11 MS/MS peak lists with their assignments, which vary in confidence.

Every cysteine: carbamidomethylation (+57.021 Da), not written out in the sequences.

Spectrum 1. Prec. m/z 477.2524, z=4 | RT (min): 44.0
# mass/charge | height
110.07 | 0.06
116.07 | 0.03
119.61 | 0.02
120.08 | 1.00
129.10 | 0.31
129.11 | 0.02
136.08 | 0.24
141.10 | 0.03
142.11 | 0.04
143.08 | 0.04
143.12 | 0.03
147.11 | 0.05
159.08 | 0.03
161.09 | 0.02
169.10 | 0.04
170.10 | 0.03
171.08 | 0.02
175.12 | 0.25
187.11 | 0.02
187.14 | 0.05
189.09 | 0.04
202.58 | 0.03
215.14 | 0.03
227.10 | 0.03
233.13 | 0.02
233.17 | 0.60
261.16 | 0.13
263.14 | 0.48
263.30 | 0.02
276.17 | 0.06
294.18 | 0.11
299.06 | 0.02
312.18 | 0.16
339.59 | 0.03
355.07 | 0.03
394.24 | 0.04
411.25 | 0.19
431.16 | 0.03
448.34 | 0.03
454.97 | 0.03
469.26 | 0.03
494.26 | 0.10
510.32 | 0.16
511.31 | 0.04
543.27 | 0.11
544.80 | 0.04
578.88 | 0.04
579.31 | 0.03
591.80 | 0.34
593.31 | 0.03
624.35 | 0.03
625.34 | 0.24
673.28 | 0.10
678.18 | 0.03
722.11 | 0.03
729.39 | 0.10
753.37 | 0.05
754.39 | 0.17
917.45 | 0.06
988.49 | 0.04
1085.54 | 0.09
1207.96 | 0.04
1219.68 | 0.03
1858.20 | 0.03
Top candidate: FLSTFKPPAYEDVVHR
Probability: 0.99
Also possible: none close
Modifications: none; Explained intensity: 67%; Backbone bonds with an ion: 12 of 15; Organism: Homo sapiens; Observed mass: 1904.980 Da; Residues whose order the peaks leave open: F1-L2, S3-T4, F5-K6
Fragment matches: 110.07 (imm. H), 120.08 (imm. F), 136.08 (imm. Y), 141.10 (int PA-CO), 161.09 (int ST-CO), 169.10 (int PA), 171.08 (int ST-H2O), 175.12 (y1), 189.09 (int ST), 233.17 (a2), 261.16 (b2), 276.17 (int FK), 312.18 (y2), 394.24 (int KPPA), 411.25 (y3), 510.32 (y4), 543.27 (y9++), 591.80 (y10++), 625.34 (y5), 673.28 (int PPAYED), 729.39 (y12++), 754.39 (y6), 917.45 (y7), 988.49 (y8), 1085.54 (y9)

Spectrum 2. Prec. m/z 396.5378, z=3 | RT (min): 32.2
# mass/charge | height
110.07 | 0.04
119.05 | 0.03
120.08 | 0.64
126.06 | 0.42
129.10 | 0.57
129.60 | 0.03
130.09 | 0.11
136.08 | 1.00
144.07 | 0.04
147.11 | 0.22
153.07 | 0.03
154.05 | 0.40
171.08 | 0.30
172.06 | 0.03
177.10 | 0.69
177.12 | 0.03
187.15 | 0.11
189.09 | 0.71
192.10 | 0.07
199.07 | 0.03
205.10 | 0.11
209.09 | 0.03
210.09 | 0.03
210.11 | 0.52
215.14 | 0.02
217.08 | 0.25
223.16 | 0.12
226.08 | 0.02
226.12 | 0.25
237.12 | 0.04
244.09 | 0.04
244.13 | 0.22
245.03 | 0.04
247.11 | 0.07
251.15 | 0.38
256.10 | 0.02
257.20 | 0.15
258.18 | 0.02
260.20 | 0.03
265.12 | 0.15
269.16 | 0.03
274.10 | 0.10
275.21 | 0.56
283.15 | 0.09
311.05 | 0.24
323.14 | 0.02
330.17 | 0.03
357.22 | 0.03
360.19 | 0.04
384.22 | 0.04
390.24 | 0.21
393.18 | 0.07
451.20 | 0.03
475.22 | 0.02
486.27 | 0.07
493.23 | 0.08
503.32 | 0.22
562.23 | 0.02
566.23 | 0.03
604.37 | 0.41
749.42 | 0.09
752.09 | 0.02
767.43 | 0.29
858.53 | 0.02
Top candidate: SEGFYTIDKK
Probability: 0.99
Also possible: none close
Modifications: none; Explained intensity: 68%; Backbone bonds with an ion: 8 of 9; Organism: Homo sapiens; Observed mass: 1186.592 Da; Residues whose order the peaks leave open: S1-E2
Fragment matches: 120.08 (imm. F), 129.10 (y1-H2O), 129.60 (y2-NH3++), 130.09 (y1-NH3), 136.08 (imm. Y), 147.11 (y1), 177.10 (int GF-CO), 187.15 (int TI-CO), 189.09 (a2), 199.07 (b2-H2O), 205.10 (int GF), 215.14 (int TI), 217.08 (b2), 237.12 (int YT-CO), 244.13 (int DK), 247.11 (int YT-H2O), 256.10 (b3-H2O), 257.20 (y2-H2O), 258.18 (y2-NH3), 265.12 (int YT), 274.10 (b3), 275.21 (y2), 330.17 (int TID), 357.22 (int IDK), 384.22 (y6++), 390.24 (y3), 486.27 (y8++), 493.23 (int YTID), 503.32 (y4), 566.23 (b5-H2O), 604.37 (y5), 749.42 (y6-H2O), 767.43 (y6)

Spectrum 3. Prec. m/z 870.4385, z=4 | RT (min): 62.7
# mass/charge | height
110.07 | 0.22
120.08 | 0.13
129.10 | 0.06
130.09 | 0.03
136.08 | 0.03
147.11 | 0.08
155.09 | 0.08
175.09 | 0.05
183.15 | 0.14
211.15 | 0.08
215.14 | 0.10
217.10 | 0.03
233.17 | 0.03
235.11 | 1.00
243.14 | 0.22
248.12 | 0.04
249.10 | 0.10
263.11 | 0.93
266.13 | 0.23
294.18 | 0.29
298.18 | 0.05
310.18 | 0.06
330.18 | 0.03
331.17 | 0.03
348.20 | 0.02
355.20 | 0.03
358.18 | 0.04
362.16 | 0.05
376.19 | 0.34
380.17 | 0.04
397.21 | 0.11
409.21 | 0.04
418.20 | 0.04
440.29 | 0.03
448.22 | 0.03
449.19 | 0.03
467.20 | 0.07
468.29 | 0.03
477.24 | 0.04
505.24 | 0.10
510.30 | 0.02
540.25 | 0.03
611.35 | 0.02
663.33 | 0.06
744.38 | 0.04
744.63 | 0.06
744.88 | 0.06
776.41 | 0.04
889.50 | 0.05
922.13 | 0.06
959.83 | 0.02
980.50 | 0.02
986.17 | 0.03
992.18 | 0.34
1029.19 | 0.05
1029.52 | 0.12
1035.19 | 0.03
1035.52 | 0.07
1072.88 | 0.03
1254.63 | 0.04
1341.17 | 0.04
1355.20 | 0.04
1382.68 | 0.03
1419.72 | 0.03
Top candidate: DFLEPLSGLYTCTLSYKTVKAETQEEKTVK
Probability: 0.60
Also possible: another sequence or form (0.40)
Observed mass: 3477.725 Da
Fragment matches: 120.08 (imm. F), 130.09 (y1-NH3), 136.08 (imm. Y), 147.11 (y1), 235.11 (a2), 263.11 (b2), 348.20 (a3), 358.18 (b3-H2O), 376.19 (b3), 505.24 (b4), 922.13 (y24+++), 959.83 (y25+++), 992.18 (y26+++), 1035.19 (y27+++), 1072.88 (y28+++), 1382.68 (y24++)

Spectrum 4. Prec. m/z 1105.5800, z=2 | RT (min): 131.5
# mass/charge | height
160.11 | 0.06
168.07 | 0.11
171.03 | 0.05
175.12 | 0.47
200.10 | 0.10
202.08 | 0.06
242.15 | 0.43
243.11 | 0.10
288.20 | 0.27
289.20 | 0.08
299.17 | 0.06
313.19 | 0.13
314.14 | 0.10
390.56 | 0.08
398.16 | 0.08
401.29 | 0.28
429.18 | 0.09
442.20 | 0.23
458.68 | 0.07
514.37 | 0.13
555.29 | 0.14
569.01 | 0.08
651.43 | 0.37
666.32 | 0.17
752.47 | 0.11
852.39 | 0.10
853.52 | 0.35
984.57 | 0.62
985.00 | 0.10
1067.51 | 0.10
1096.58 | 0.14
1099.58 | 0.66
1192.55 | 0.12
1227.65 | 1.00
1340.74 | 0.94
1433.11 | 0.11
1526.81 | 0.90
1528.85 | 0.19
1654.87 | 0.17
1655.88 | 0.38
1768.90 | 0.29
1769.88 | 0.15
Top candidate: LQAQNQWLQDMTTHLILR isolated at M+1
Probability: 0.90
Also possible: none close
Modifications: none; Explained intensity: 85%; Backbone bonds with an ion: 16 of 17; Organism: Homo sapiens; Observed mass: 2209.145 Da (M+1 peak); Residues whose order the peaks leave open: L1-Q2
Fragment matches: 175.12 (y1), 200.10 (int QA), 242.15 (b2), 243.11 (int QN), 288.20 (y2), 313.19 (b3), 314.14 (int AQN), 401.29 (y3), 429.18 (int NQW), 442.20 (int QAQN), 514.37 (y4), 555.29 (b5), 651.43 (y5), 666.32 (b6-NH3), 752.47 (y6), 852.39 (b7-NH3), 853.52 (y7), 984.57 (y8), 1096.58 (parent-NH3++), 1099.58 (y9), 1227.65 (y10), 1340.74 (y11), 1526.81 (y12), 1654.87 (y13), 1655.88 (y13 M+1), 1768.90 (y14)

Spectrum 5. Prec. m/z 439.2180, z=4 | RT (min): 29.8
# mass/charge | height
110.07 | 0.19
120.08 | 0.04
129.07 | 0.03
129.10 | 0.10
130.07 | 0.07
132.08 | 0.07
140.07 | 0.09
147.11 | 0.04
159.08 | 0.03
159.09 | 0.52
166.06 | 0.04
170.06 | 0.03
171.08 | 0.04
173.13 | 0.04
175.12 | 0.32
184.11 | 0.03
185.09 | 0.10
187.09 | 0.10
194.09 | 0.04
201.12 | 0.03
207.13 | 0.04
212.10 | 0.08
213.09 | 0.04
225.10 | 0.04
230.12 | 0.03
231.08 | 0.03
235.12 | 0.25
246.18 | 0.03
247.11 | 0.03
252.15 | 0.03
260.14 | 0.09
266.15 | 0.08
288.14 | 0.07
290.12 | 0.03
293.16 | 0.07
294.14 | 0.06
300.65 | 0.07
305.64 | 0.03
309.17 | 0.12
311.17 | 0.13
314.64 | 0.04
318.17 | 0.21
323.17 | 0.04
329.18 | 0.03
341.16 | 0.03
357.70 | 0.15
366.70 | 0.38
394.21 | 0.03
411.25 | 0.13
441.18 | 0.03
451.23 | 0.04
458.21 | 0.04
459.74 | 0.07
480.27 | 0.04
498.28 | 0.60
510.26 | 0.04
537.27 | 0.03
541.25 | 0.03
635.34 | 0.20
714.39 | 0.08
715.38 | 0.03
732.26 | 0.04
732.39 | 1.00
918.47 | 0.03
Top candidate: QTVM[Oxidation]TSATWPHSVHR
Probability: 0.99
Also possible: none close
Modifications: oxidation on M4; Explained intensity: 77%; Backbone bonds with an ion: 9 of 14; Organism: Homo sapiens; Observed mass: 1752.843 Da; Residues whose order the peaks leave open: Q1-T2, M4-A7, V13-H14
Fragment matches: 110.07 (imm. H), 159.08 (int SA), 159.09 (imm. W), 173.13 (int TV-CO), 175.12 (y1), 201.12 (int TV), 207.13 (int PH-CO), 212.10 (b2-H2O), 213.09 (b2-NH3), 225.10 (int HS), 230.12 (b2), 235.12 (int PH), 247.11 (int VM[Oxidation]), 260.14 (int TW-CO), 288.14 (int TW), 309.17 (y5-H2O++), 311.17 (b3-H2O), 318.17 (y5++), 329.18 (b3), 357.70 (y6-H2O++), 366.70 (y6++), 411.25 (y3), 451.23 (y7-NH3++), 458.21 (b4-H2O), 459.74 (y7++), 480.27 (y4-H2O), 498.28 (y4), 510.26 (y8++), 537.27 (y9-NH3++), 635.34 (y5), 714.39 (y6-H2O), 732.39 (y6), 918.47 (y7)

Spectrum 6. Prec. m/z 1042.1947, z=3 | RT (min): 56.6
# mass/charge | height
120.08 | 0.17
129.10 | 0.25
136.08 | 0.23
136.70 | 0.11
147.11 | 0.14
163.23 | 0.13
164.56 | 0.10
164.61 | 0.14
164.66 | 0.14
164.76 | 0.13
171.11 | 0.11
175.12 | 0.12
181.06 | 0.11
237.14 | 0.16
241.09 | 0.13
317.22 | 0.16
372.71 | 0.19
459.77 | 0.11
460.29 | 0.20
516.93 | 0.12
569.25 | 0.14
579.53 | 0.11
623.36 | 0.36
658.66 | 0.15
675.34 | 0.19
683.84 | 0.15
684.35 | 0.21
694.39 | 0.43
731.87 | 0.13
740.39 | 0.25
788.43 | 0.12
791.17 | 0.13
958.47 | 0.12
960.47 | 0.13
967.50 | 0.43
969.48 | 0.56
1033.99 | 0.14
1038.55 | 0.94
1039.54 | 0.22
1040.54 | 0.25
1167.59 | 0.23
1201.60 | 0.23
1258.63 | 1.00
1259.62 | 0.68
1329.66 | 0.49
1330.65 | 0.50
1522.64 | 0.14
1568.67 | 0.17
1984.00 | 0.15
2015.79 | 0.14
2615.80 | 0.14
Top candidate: VHVASVN[Deamidated]NFPTAAGLASSAAGYACLAYTLAR
Probability: 0.50
Also possible: VHVASVNN[Deamidated]FPTAAGLASSAAGYACLAYTLAR (0.40)
The fragments leave the site open.
Organism: Homo sapiens; Observed mass: 3123.562 Da
Fragment matches for the leading candidate: 120.08 (imm. F), 136.08 (imm. Y), 171.11 (int VA), 175.12 (y1), 237.14 (b2), 460.29 (y4), 623.36 (y5), 675.34 (b14-NH3++), 683.84 (b14++), 684.35 (b14++ M+1), 694.39 (y6), 731.87 (b15-NH3++), 740.39 (b15++), 967.50 (y8), 969.48 (b9), 1038.55 (y9), 1167.59 (b11), 1201.60 (y10), 1258.63 (y11), 1329.66 (y12), 1330.65 (y12 M+1)

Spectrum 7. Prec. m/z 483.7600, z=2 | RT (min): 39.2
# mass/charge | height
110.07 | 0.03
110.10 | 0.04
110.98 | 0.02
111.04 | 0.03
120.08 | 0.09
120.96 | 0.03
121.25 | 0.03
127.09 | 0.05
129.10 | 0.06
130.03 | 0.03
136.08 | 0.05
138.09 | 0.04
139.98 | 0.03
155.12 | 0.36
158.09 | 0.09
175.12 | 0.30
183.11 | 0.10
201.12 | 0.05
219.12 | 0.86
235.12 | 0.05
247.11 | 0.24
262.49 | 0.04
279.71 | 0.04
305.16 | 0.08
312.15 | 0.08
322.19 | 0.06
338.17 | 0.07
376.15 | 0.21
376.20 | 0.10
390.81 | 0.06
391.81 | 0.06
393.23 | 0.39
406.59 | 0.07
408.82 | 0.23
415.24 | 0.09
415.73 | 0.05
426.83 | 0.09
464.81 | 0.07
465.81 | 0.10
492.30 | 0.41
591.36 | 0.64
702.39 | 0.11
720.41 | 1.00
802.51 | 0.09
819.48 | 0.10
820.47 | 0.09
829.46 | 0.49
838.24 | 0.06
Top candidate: M[Oxidation]VEVVAFR
Probability: 0.99
Also possible: none close
Modifications: oxidation on M1; Explained intensity: 65%; Backbone bonds with an ion: 7 of 7; Organism: Homo sapiens; Observed mass: 965.505 Da; Residues whose order the peaks leave open: none
Fragment matches: 120.08 (imm. F), 158.09 (y1-NH3), 175.12 (y1), 183.11 (b2-CH4SO), 219.12 (a2), 247.11 (b2), 305.16 (y2-NH3), 312.15 (b3-CH4SO), 322.19 (y2), 376.15 (b3), 376.20 (y3-NH3), 393.23 (y3), 492.30 (y4), 591.36 (y5), 702.39 (y6-H2O), 720.41 (y6), 819.48 (y7)

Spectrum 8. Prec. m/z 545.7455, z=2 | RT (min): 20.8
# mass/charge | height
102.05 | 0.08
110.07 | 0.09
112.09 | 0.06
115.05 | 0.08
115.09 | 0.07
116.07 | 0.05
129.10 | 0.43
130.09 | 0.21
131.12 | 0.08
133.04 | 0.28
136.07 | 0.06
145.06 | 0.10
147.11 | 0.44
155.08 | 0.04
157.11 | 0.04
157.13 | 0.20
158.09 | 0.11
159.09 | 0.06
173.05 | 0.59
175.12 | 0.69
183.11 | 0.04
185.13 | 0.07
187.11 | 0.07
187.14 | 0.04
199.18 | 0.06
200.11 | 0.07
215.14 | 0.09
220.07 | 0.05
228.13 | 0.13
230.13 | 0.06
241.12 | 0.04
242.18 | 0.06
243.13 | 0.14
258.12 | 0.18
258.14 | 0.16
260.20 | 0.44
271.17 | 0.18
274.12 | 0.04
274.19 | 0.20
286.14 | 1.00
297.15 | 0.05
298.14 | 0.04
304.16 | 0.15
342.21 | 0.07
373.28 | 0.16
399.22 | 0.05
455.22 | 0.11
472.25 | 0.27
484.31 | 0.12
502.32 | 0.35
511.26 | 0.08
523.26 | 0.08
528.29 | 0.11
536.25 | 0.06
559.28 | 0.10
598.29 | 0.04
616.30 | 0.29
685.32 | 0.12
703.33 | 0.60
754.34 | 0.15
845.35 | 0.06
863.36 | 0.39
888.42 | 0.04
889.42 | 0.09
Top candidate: [Carbamyl]-ALCSGSPAER
Probability: 0.90
Also possible: none close
Modifications: carbamylation on the N-terminus; Explained intensity: 35%; Backbone bonds with an ion: 8 of 9; Organism: Homo sapiens; Observed mass: 1089.476 Da; Residues whose order the peaks leave open: P7-A8
Fragment matches: 102.05 (imm. E), 112.09 (imm. R-NH3), 115.05 (b1), 133.04 (imm. C(cam)), 157.11 (y1-H2O), 158.09 (y1-NH3), 175.12 (y1), 228.13 (b2), 298.14 (int PAE), 304.16 (y2), 455.22 (y4-NH3), 472.25 (y4), 559.28 (y5), 598.29 (y6-H2O), 616.30 (y6), 685.32 (y7-H2O), 703.33 (y7), 845.35 (y8-H2O), 863.36 (y8)

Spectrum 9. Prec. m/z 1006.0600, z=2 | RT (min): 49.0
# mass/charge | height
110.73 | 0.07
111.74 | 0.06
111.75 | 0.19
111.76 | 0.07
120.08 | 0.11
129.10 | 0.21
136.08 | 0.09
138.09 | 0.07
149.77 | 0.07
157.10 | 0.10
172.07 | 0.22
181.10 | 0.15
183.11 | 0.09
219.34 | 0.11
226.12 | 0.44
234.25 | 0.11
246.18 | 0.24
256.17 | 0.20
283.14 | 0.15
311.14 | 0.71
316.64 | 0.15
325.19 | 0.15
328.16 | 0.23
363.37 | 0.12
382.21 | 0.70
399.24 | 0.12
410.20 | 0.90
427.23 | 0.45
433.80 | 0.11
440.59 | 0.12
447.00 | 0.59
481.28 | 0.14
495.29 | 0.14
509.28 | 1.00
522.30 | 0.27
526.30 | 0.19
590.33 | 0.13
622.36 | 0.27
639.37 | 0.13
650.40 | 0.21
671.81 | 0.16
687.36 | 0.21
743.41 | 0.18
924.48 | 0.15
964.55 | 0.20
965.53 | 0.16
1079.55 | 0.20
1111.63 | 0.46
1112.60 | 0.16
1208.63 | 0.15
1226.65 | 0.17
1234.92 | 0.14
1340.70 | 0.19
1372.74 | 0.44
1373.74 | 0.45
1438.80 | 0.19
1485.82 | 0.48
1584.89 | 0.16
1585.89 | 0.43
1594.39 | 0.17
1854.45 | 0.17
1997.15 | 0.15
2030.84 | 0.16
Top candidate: GNVGVVLFNFGKEKFEVK
Probability: 0.98
Also possible: none close
Modifications: none; Explained intensity: 55%; Backbone bonds with an ion: 10 of 17; Organism: Homo sapiens; Observed mass: 2010.105 Da; Residues whose order the peaks leave open: G1-N2, V3-G4, F8-N9, G11-E13, F15-E16, V17-K18
Fragment matches: 120.08 (imm. F), 129.10 (y1-H2O), 157.10 (int VG), 172.07 (b2), 246.18 (y2), 256.17 (int VGV), 311.14 (b4-NH3), 328.16 (b4), 399.24 (a5), 410.20 (b5-NH3), 427.23 (b5), 509.28 (b6-NH3), 522.30 (y4), 526.30 (b6), 622.36 (b7-NH3), 639.37 (b7), 650.40 (y5), 743.41 (y12++), 924.48 (b17-NH3++), 964.55 (y8), 1111.63 (y9), 1208.63 (y10-NH3), 1372.74 (y11), 1373.74 (y11 M+1), 1485.82 (y12), 1584.89 (y13)

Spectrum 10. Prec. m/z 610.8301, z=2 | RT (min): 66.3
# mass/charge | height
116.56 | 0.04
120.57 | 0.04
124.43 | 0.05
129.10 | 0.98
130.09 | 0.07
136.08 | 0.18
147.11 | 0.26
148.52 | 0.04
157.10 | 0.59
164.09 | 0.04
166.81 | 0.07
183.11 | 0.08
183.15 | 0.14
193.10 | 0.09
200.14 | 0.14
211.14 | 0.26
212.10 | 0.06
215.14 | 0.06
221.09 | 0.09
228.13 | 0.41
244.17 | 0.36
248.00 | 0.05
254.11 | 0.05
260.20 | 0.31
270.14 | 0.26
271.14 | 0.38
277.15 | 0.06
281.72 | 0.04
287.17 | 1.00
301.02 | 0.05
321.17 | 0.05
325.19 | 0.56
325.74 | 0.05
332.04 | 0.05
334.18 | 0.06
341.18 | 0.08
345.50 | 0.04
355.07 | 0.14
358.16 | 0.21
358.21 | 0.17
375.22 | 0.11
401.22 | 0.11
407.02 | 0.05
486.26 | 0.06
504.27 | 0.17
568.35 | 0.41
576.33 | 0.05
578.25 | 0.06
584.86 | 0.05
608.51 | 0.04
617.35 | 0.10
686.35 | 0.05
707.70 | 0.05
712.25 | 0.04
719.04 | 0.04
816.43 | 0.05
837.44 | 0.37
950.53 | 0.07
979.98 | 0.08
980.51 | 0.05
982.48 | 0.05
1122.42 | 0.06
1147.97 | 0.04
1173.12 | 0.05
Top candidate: [Carbamyl]-LNIGYIEDLK
Probability: 0.99
Also possible: none close
Modifications: carbamylation on the N-terminus; Explained intensity: 40%; Backbone bonds with an ion: 8 of 9; Organism: Homo sapiens; Observed mass: 1219.646 Da; Residues whose order the peaks leave open: G4-Y5
Fragment matches: 129.10 (a1), 130.09 (y1-NH3), 136.08 (imm. Y), 147.11 (y1), 157.10 (b1), 254.11 (b2-NH3), 260.20 (y2), 271.14 (b2), 334.18 (int IGY), 358.16 (int IED), 375.22 (y3), 486.26 (y4-H2O), 504.27 (y4), 617.35 (y5), 837.44 (y7), 950.53 (y8)

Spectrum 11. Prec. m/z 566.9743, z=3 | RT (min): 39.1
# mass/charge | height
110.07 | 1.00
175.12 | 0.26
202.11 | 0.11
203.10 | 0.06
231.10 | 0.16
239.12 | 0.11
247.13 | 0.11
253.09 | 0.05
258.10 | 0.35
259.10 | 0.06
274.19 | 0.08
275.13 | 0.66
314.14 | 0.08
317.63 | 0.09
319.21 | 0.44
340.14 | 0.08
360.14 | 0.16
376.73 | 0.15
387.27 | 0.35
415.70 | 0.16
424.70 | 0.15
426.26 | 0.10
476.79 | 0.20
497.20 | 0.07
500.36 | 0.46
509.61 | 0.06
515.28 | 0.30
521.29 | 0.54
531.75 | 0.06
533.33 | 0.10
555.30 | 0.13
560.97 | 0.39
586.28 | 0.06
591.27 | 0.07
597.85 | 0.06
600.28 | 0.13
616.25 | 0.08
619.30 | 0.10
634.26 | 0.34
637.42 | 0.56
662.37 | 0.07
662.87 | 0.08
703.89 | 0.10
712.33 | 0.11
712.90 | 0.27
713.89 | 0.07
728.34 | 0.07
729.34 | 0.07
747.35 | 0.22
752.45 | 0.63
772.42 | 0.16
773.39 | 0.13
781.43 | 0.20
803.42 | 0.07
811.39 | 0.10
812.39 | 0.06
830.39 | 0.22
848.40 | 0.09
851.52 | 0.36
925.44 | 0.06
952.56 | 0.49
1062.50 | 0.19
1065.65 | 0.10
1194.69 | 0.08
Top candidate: HHTEEITVDHLLVR
Probability: 0.99
Also possible: none close
Modifications: none; Explained intensity: 85%; Backbone bonds with an ion: 13 of 13; Organism: Homo sapiens; Observed mass: 1697.901 Da; Residues whose order the peaks leave open: none
Fragment matches: 110.07 (imm. H), 175.12 (y1), 203.10 (int TE-CO), 231.10 (int TE), 239.12 (int HT), 247.13 (a2), 253.09 (int DH), 259.10 (int EE), 274.19 (y2), 275.13 (b2), 317.63 (b5++), 319.21 (y5++), 360.14 (int TEE), 376.73 (y6++), 387.27 (y3), 415.70 (b7-H2O++), 424.70 (b7++), 426.26 (y7++), 476.79 (y8++), 497.20 (int HTEE), 500.36 (y4), 521.29 (y13+++), 531.75 (b9++), 533.33 (y9++), 560.97 (parent-H2O+++), 591.27 (b10-H2O++), 597.85 (y10++), 600.28 (b10++), 616.25 (b5-H2O), 634.26 (b5), 637.42 (y5), 662.37 (y11++), 662.87 (y11++ M+1), 703.89 (y12-H2O++), 712.90 (y12++), 729.34 (b6-H2O), 747.35 (b6), 752.45 (y6), 772.42 (y13-H2O++), 781.43 (y13++), 830.39 (b7-H2O), 848.40 (b7), 851.52 (y7), 952.56 (y8), 1062.50 (b9), 1065.65 (y9), 1194.69 (y10)

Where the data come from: Sampled organism(s): Homo sapiens. Digestion of the proteins employed trypsin. These are HCD spectra.